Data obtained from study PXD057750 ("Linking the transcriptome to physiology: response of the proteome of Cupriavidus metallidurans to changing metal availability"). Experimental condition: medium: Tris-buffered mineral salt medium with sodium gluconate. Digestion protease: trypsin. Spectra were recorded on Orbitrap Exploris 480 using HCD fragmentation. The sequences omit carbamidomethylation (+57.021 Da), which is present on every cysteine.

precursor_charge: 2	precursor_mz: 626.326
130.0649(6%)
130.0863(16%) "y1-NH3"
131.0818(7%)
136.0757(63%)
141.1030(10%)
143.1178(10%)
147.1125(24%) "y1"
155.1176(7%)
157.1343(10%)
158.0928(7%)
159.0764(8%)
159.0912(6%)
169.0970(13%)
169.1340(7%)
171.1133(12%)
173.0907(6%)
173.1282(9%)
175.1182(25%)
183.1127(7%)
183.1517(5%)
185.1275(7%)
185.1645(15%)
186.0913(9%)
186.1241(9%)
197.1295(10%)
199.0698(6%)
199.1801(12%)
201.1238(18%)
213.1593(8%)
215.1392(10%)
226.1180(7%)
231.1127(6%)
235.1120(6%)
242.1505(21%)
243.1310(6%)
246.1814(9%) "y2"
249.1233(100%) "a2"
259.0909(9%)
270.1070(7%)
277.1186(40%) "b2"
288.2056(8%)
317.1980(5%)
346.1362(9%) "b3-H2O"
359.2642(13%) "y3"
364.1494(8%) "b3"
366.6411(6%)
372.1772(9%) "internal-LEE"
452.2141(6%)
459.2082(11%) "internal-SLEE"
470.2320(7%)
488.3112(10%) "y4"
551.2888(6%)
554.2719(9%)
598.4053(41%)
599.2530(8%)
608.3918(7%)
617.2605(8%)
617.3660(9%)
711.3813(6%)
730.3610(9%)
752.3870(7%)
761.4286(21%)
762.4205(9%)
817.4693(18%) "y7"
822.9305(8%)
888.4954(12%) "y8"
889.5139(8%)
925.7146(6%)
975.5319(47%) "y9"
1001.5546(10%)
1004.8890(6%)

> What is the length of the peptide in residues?
Residues: 11.

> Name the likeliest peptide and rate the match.
FESASLEEIVK
Reliability: very high, 99%

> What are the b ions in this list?
b2 and b3.

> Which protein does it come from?
Superoxide dismutase (sodB, Q1LR01), residues 48 to 58.

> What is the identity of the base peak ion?
Ion: a2. m/z: 249.1233. Corresponds to the first 2 residues (FE), charge 1+, minus CO.

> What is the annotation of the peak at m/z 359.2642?
The peak at m/z 359.2642 belongs to y3, i.e. the last 3 residues (IVK), charge 1+.